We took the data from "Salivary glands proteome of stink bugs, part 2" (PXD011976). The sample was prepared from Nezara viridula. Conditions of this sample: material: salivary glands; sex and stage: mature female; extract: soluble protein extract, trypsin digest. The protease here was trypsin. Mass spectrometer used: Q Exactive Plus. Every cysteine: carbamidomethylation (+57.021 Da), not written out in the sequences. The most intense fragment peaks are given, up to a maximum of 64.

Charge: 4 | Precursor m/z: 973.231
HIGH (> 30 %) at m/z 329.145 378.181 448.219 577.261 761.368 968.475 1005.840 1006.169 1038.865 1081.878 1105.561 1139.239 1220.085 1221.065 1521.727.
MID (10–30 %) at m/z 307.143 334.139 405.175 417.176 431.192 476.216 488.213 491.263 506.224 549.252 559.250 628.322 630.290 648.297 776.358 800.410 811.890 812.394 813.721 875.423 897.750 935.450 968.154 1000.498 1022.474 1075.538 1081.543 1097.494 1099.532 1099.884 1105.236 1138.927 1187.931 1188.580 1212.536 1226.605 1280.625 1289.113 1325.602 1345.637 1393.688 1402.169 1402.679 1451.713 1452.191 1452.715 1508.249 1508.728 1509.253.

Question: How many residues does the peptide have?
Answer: It contains 36 residues.

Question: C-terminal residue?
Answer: K, lysine.

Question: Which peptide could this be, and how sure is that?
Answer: AAADFTAQVIVLNHPGQISNGYTPVLDCHTAHIACK
Estimated probability: 0.99

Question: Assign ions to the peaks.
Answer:
y27³⁺ 13C 1006.169
y13²⁺ 761.368
y29³⁺ 13C 1081.878
y13 1521.727
y22²⁺ 1220.085
y30³⁺ 13C 1105.561
b4 329.145
y27³⁺ 1005.840
a5 448.219
y28³⁺ 1038.865
y3 378.181
b6 577.261
y25²⁺ 13C 1402.679
y10 1212.536
y29³⁺ 1081.543
b5 476.216
int AADF 405.175
y30³⁺ 1105.236
y26³⁺ 968.154
b6-H2O 559.250
y2 307.143
y9²⁺ 549.252
y27²⁺ 1508.249
y14²⁺ 13C 812.394
b7 648.297
y7 800.410
b9 875.423
y22³⁺ 813.721
y9 1097.494
y4 491.263
y11 1325.602
y18²⁺ 1022.474
y5 628.322
b8 776.358
y14²⁺ 811.890
y26²⁺ 1451.713
y24²⁺ 1345.637
int ADF 334.139
y25²⁺ 1402.169
y32³⁺ 1187.931
b7-H2O 630.290

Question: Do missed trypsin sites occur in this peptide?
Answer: None present.

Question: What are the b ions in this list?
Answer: b4, b5, b6, b7, b8 and b9.

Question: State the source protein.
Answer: Elongation factor 1-alpha (NEZAVI_LOCUS14427, A0A9P0HRN9), residues 336 to 371.